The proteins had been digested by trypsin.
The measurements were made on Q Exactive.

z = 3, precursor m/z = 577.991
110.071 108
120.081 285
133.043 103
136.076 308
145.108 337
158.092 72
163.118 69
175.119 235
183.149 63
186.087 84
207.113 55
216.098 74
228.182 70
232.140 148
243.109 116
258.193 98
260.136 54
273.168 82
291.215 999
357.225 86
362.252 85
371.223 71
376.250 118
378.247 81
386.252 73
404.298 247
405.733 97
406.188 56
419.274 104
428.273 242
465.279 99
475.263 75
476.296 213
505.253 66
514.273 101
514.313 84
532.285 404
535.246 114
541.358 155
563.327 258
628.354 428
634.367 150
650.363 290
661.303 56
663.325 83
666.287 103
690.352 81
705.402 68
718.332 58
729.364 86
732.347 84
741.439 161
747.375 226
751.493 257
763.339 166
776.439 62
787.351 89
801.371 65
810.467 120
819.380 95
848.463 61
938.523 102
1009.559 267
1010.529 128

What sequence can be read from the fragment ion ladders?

With a charge of 3+, the precursor at m/z 577.991 amounts to 1730.951 Da as a neutral molecule.

Start at 19.018 (water plus a proton) and follow the y series from the C-terminus:
y1 291.215: +272.197 = K(+144.10)
y2 362.252: +71.037 = A
y3 419.274: +57.022 = G
y4 476.296: +57.022 = G
y5 563.327: +87.031 = S
y6 634.367: +71.040 = A
y7 705.402: +71.035 = A
y8 776.439: +71.037 = A
The gap from the last y ion to the whole peptide (MH+) is 955.52, which corresponds to residues not identified by this step

Reading from the N-terminal end, the b series starts at a proton (1.007):
b1 273.168: +272.161 = Q with the terminal +144.10
b2 386.252: +113.084 = L/I
b3 514.313: +128.061 = Q
b4 628.354: +114.041 = N
b5 741.439: +113.085 = L/I

From b 741.439, y 776.439 and the neutral mass: 215.09 = a gap consistent with N + T, or Q + S

The steps fix [+144.1021]-QLQNL<215.09>AAASGGAK[+144.1021], where a mass stands for residues that they leave open. L stands for leucine or isoleucine, which have the same mass.

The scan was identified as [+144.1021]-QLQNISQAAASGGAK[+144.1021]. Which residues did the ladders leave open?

- SQ: calculated 215.091, observed 215.09
The whole peptide comes to 1730.952 Da, against 1730.951 measured.

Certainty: very strong
Peak assignments:
- 145.108: whole tag
- 186.087: internal-GGA
- 216.098: internal-ASG
- 273.168: b1
- 291.215: y1
- 362.252: y2
- 386.252: b2
- 419.274: y3
- 476.296: y4
- 514.313: b3
- 563.327: y5
- 628.354: b4
- 634.367: y6
- 705.402: y7
- 741.439: b5
- 776.439: y8
- 810.467: b6-H2O
- 938.523: b7-H2O
- 1009.559: b8-H2O